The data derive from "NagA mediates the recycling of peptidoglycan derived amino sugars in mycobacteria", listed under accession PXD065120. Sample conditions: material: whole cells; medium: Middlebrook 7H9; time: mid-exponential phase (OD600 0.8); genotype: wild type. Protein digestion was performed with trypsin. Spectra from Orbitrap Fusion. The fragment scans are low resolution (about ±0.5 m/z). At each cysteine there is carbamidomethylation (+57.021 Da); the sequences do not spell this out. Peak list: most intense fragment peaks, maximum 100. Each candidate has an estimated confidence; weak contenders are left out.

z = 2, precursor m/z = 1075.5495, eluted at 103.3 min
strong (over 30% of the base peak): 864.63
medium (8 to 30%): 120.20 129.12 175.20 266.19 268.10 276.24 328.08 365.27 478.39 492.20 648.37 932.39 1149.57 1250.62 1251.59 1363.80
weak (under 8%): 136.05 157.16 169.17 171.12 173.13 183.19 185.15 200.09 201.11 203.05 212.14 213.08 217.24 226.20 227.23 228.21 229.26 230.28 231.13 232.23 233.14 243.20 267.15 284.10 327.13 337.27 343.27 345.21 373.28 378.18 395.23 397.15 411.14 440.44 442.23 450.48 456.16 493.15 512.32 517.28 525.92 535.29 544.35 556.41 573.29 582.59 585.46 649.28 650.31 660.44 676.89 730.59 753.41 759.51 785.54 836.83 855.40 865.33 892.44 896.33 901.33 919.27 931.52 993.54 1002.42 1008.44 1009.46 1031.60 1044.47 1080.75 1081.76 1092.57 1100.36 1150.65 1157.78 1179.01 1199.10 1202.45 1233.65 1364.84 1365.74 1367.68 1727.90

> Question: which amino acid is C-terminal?
It is arginine (R).

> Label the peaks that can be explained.
y1 at 175.20; y5 at 648.37; y7 at 892.44; y8 at 993.54; y9 at 1092.57; y10 at 1149.57; y11 at 1250.62; y12 at 1363.80; y16 at 1727.90; y16²⁺ at 864.63; b2 at 129.12; b3 at 276.24; b12 at 1157.78; y1-H2O at 157.16; y4-NH3 at 517.28; y11-NH3 at 1233.65; a4 at 395.23; a5 at 492.20; a7 at 660.44; a8 at 759.51; imm F at 120.20; imm Y at 136.05; y5+i at 649.28; y10+i at 1150.65; y11+i at 1251.59; y12+i at 1364.84

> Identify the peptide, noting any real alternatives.
GAFFPPAVLTGVTEDNPVYR (prob. 99%)

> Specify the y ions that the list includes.
y1, y5, y7, y8, y9, y10, y11, y12 and y16.